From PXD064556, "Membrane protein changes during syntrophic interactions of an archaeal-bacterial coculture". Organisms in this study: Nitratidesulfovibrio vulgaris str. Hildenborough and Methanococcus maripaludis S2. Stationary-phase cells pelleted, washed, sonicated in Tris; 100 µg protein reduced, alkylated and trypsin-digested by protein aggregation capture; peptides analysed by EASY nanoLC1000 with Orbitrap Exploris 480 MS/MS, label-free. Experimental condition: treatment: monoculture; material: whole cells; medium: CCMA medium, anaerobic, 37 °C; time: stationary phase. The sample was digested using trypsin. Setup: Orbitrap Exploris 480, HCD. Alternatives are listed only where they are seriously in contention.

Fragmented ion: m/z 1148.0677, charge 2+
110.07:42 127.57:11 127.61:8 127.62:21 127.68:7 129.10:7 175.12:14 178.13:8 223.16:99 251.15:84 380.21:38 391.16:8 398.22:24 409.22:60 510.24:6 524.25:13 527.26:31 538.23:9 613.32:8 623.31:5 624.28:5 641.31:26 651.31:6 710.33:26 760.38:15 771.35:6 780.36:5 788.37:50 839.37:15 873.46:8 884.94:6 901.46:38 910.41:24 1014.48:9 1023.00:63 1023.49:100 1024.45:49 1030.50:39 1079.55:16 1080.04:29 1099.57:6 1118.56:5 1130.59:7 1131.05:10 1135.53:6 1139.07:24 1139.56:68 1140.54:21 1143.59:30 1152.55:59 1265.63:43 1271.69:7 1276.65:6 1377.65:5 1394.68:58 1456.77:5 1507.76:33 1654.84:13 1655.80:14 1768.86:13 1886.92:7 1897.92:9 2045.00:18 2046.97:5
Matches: {"HIFENFIEIKNAEWDSFR": "99%"}
Precursor error: +3.8 ppm; Backbone bonds with an ion: 16 of 17; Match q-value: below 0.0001; Measured neutral mass: 2294.121 Da; Residues whose order the peaks leave open: S16-F17
Interpreted peaks: 175.12: y1, 409.22: y3, 524.25: y4, 710.33: y5, 839.37: y6, 910.41: y7, 1024.45: y8, 1152.55: y9, 1265.63: y10, 1394.68: y11, 1507.76: y12, 1654.84: y13, 1768.86: y14, 884.94: y14^2+, 1897.92: y15, 2045.00: y16, 1023.00: y16^2+, 1079.55: y17^2+, 251.15: b2, 398.22: b3, 527.26: b4, 641.31: b5, 788.37: b6, 901.46: b7, 1030.50: b8, 1143.59: b9, 1271.69: b10, 1456.77: b12, 1886.92: b15, 1135.53: y9-17, 1377.65: y11-17, 1014.48: y16-17^2+, 380.21: b3-18, 624.28: b5-17, 771.35: b6-17, 223.16: a2, 760.38: a6, 873.46: a7, 1139.07: prec-18^2+, 1139.56: prec-17^2+, 391.16: int FEN, 538.23: int FENF, 110.07: immonium H, 1023.49: y16^2+ M+1